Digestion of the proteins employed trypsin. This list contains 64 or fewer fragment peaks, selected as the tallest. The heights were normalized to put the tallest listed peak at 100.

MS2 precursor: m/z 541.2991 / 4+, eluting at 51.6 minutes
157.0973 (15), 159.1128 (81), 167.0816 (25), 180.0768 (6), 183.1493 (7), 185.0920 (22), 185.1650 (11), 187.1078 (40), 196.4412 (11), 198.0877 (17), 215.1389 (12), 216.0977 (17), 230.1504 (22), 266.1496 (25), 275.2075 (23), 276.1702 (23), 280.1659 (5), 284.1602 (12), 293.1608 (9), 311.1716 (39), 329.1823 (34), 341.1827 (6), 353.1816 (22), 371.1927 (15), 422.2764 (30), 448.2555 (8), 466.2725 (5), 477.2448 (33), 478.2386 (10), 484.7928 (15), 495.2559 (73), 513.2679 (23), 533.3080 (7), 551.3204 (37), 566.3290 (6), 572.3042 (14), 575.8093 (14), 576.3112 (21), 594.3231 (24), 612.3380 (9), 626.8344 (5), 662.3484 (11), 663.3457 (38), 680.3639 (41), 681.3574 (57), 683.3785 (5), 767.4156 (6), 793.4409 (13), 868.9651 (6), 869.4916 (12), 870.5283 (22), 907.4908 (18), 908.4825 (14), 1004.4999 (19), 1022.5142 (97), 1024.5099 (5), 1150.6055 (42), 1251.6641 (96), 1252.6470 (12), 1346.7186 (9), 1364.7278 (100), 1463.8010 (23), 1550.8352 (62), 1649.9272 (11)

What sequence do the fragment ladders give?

The precursor's neutral mass is 2161.167 Da, given m/z 541.2991 and charge 4+.

y ions, from the C-terminus, starting at water plus a proton (19.018):
y2 275.2075: +256.1897 = tentatively K + K
y3 422.2764: +147.0689 = F
y4 551.3204: +129.0440 = E
y5 680.3639: +129.0435 = E
y6 793.4409: +113.0770 = L/I
y7 907.4908: +114.0499 = N
y8 1022.5142: +115.0234 = D
y9 1150.6055: +128.0913 = K
y10 1251.6641: +101.0586 = T
y12 1463.8010: +212.1369 = maybe L/I + V; order not shown
y13 1550.8352: +87.0342 = S
Last y ion to whole peptide (MH+): 611.34 = residues not identified by this step

The b ladder begins at 1.007 (a proton) and is read from the N-terminus:
b2 216.0977: +215.0904 = maybe N + T, or Q + S; order not shown
b3 329.1823: +113.0846 = L/I
b5 513.2679: +184.0856 = maybe P + S; order not shown
b6 612.3380: +99.0701 = V

Putting the steps together: [215.0904 Da]L[184.0856 Da]VS[212.1369 Da]TKDNLEEF[256.1897 Da]. This is not a full sequence. Leu and Ile weigh the same, so both are written L.

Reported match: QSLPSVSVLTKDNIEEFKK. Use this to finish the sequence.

QS accounts for the 215.0904 gap (calc. 215.091).
PS accounts for the 184.0856 gap (calc. 184.085).
VL accounts for the 212.1369 gap (calc. 212.152).
KK accounts for the 256.1897 gap (calc. 256.190).
The whole peptide comes to 2161.163 Da, against 2161.167 measured.

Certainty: near certain, 99%
Annotated peaks: internal PS-28 157.10; internal SV-28 159.11; internal PS-18 167.08; internal PS 185.09; internal SV 187.11; b2-18 198.09; internal LT 215.14; b2 216.10; internal TK 230.15; internal PSV-18 266.15; y2 275.21; internal FK 276.17; internal PSV 284.16; b3-18 311.17; b3 329.18; internal PSVS 371.19; y3 422.28; b5-18 495.26; b5 513.27; y4-18 533.31; y4 551.32; y9^2+ 575.81; b6-18 594.32; b6 612.34; y5-18 662.35; y5-17 663.35; y5 680.36; b7-18 681.36; y13-17^2+ 767.42; y6 793.44; y15^2+ 868.97; y7 907.49; y16-18^2+ 908.48; y8-18 1004.50; y8 1022.51; y9 1150.61; y10 1251.66; y11-18 1346.72; y11 1364.73; y12 1463.80; y13 1550.84; y14 1649.93